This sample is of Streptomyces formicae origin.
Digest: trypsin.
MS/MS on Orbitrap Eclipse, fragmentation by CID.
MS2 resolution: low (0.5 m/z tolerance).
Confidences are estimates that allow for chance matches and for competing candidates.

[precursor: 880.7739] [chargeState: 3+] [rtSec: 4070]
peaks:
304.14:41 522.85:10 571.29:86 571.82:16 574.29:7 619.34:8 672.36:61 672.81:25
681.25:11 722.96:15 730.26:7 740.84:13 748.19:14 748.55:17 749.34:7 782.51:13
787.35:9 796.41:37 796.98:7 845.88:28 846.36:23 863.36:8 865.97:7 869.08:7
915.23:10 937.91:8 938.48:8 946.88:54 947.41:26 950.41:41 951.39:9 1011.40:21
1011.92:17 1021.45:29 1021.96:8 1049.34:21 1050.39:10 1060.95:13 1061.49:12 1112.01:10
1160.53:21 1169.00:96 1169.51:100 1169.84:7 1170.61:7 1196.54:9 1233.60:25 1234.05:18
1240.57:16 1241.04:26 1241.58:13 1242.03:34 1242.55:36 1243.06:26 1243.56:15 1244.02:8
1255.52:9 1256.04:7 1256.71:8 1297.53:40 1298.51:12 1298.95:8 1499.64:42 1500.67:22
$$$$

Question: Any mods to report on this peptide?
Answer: Yes, it has a TMTpro tag on the N-terminus.

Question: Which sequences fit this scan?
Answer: [+304.2071]-RLPGIGQDSDTFVSDEVTDER 99%

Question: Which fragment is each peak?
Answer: y2 = 304.14, b8(2+) = 571.29, b2 = 574.29, y5 = 619.34, b10(2+) = 672.36, b11(2+) = 722.96, y6-H2O = 730.26, y6 = 748.19, b12(2+) = 796.41, b13(2+) = 845.88, y7 = 863.36, b15-H2O(2+) = 937.91, b15(2+) = 946.88, y8 = 950.41, y8 13C = 951.39, b16(2+) = 1011.40, y9 = 1049.34, y9 13C = 1050.39, b17(2+) = 1060.95, b18(2+) = 1112.01, b19-NH3(2+) or b19-H2O(2+) = 1160.53, b19(2+) = 1169.51, y10 = 1196.54, b20(2+) = 1233.60, y11 = 1297.53, y11 13C = 1298.51, y13 = 1499.64, y13 13C = 1500.67

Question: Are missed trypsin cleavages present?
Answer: Missed sites: 1, after R1.

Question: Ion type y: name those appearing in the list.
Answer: y2, y5, y6, y7, y8, y9, y10, y11 and y13.

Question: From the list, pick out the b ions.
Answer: b2, b8, b10, b11, b12, b13, b15, b16, b17, b18, b19 and b20.